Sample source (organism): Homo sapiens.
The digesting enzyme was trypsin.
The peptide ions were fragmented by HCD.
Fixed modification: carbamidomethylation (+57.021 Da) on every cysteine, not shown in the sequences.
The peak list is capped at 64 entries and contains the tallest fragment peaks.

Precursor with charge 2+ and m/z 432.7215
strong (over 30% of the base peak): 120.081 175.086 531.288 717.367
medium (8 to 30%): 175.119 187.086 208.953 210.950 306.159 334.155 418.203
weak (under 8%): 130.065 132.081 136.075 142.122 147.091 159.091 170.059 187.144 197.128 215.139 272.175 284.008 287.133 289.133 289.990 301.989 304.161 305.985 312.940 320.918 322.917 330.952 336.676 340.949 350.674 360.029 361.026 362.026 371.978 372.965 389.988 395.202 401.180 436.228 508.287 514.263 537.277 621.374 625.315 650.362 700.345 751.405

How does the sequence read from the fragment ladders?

Precursor at m/z 432.7215 and 2+, hence neutral mass 863.428 Da.

The y ladder begins at 19.018 (water plus a proton) and is read from the C-terminus:
y1 175.119: +156.101 = R
y2 304.161: +129.042 = E
y3 418.203: +114.042 = N
y4 531.288: +113.085 = L/I
y5 717.367: +186.079 = W
Gap between the last y ion and the whole peptide (MH+): 147.07 = F

FWINER matches; calculated mass 863.429 Da. These steps cannot tell L from I.

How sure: very strong
Annotated peaks: 120.081 is immonium F, 159.091 is immonium W, 175.119 is y1, 287.133 is y2-NH3, 304.161 is y2, 306.159 is a2, 334.155 is b2, 350.674 is y5-NH3++, 401.180 is y3-NH3, 418.203 is y3, 514.263 is y4-NH3, 531.288 is y4, 700.345 is y5-NH3, 717.367 is y5